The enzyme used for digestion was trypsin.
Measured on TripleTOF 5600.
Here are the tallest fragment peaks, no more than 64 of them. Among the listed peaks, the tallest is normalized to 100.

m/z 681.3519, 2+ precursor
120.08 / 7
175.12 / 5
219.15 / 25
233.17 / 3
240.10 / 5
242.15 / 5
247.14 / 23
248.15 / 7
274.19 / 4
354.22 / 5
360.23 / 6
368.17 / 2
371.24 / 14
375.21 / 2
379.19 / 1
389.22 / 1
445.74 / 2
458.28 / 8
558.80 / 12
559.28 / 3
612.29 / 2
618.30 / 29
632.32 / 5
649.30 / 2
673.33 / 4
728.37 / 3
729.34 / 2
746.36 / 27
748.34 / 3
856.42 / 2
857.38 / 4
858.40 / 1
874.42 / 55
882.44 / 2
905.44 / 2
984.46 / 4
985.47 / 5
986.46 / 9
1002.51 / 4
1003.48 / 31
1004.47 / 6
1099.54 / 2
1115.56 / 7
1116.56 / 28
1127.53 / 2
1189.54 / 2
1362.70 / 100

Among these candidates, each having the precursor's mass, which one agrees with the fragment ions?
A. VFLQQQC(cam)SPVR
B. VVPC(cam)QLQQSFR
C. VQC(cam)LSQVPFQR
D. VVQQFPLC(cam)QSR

A: VFLQQQC(cam)SPVR.

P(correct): 99%
Assigned peaks: immonium F (120.08) | a2 (219.15) | LQ internal (242.15) | b2 (247.14) | b3 (360.23) | y3 (371.24) | FLQ internal (389.22) | y4 (458.28) | y5 (618.30) | y6-NH3 (729.34) | y6 (746.36) | y7-H2O (856.42) | y7 (874.42) | y8-H2O (984.46) | y8-NH3 (985.47) | y9 (1115.56)